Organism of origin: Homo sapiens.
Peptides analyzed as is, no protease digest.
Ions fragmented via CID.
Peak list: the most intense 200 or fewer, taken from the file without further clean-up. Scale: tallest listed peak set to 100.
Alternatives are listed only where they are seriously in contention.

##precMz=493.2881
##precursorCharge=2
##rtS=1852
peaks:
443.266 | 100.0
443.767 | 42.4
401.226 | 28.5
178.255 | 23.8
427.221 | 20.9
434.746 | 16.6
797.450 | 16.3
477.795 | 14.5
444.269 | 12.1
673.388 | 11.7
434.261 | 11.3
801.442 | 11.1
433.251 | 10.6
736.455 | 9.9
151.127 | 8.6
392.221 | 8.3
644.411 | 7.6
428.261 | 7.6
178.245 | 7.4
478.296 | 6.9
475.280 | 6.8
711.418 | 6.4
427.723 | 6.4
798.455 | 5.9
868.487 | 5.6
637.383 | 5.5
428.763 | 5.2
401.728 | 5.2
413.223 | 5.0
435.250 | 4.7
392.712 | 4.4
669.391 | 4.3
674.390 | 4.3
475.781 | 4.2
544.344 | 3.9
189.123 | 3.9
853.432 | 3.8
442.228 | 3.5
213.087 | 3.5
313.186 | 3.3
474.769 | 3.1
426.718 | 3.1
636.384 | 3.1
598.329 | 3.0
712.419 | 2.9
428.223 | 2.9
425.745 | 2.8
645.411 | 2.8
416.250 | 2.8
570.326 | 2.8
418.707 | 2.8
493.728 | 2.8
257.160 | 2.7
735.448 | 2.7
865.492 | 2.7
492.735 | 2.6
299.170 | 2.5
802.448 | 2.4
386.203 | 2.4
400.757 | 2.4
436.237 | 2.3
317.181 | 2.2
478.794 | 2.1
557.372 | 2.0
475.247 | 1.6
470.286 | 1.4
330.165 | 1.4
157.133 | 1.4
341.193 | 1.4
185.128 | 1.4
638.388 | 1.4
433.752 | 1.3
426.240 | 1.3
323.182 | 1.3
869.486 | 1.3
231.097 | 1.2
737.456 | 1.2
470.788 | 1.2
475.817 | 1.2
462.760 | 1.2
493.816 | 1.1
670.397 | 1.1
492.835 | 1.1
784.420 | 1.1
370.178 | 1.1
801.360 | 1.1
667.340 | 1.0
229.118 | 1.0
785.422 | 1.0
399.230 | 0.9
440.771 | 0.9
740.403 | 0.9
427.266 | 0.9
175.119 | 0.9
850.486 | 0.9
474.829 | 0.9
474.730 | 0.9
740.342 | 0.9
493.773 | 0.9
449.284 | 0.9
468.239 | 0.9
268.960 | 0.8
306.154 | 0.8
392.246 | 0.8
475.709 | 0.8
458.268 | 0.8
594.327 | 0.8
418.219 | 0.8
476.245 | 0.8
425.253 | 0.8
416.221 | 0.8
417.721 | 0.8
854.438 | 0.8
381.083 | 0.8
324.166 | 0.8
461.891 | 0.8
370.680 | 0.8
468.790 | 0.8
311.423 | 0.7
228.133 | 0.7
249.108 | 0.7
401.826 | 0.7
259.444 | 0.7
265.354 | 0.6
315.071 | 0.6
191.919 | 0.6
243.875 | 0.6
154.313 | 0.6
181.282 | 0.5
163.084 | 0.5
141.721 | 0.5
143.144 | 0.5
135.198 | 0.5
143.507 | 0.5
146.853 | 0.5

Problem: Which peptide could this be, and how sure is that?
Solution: ALQEKVQAV (near certain)

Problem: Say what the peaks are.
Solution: y7++ 401.226, b8++ 434.746, b7 797.450, y6 673.388, y7 801.442, y7-H2O++ 392.221, b7 isotope 798.455, b8 868.487, y7++ isotope 401.728, b8++ isotope 435.250, y7-NH3++ 392.712, b6 669.391, y6 isotope 674.390, y5 544.344, y2 189.123, b4 442.228, b3 313.186, b8-H2O++ 425.745, y4 416.250, b5 570.326, y3-H2O 299.170, y7 isotope 802.448, int(QEK) 386.203, y3 317.181, a2 157.133, b2 185.128, b8 isotope 869.486, b6 isotope 670.397, y7-NH3 784.420, y7-NH3 isotope 785.422, b7++ 399.230, int(KVQA) 427.266

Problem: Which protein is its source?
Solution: BRISC complex subunit Abraxas 2 (ABRAXAS2, Q15018), residues 215 to 223.

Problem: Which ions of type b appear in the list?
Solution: b2, b3, b4, b5, b6, b7 and b8.

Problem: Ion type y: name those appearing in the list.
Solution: y2, y3, y4, y5, y6 and y7.

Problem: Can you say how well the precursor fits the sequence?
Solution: Theory gives m/z 493.2875; the error is then +1.3 ppm.